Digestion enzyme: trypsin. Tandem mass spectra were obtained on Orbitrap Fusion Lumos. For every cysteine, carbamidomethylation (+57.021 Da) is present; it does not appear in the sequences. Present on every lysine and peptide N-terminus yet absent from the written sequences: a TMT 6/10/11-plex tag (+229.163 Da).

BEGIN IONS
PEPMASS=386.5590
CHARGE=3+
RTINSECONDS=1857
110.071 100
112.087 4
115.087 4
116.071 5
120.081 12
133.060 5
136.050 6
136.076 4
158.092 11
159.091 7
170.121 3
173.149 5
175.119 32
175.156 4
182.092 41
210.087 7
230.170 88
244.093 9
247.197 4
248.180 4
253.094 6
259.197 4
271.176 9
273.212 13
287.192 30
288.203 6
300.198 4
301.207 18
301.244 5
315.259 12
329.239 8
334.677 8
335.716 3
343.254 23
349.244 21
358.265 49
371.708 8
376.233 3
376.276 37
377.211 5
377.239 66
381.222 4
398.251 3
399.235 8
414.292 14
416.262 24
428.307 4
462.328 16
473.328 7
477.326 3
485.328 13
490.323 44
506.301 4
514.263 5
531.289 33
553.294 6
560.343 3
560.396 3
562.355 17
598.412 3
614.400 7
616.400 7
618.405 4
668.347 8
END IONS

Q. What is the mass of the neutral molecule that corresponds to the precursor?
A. That works out to 1156.655 Da: (m/z − 1.00728) × 3.

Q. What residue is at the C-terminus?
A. It is arginine (R).

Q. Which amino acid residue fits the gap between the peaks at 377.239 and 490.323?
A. A difference of 113.084 is observed; it matches leucine or isoleucine (L/I), residue mass 113.084.

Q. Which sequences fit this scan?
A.
1. FLHDQLR (prob. 99%)

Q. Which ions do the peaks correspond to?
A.
* 175.12 = y1
* 288.20 = y2
* 416.26 = y3
* 531.29 = y4
* 668.35 = y5
* 334.68 = y5++
* 377.24 = b1
* 490.32 = b2
* 371.71 = b4++
* 158.09 = y1-NH3
* 271.18 = y2-NH3
* 398.25 = y3-H2O
* 399.24 = y3-NH3
* 514.26 = y4-NH3
* 349.24 = a1
* 462.33 = a2
* 244.09 = DQ internal
* 253.09 = HD internal
* 110.07 = Imm-H
* 112.09 = Imm-R-NH3
* 120.08 = Imm-F
* 230.17 = tag ion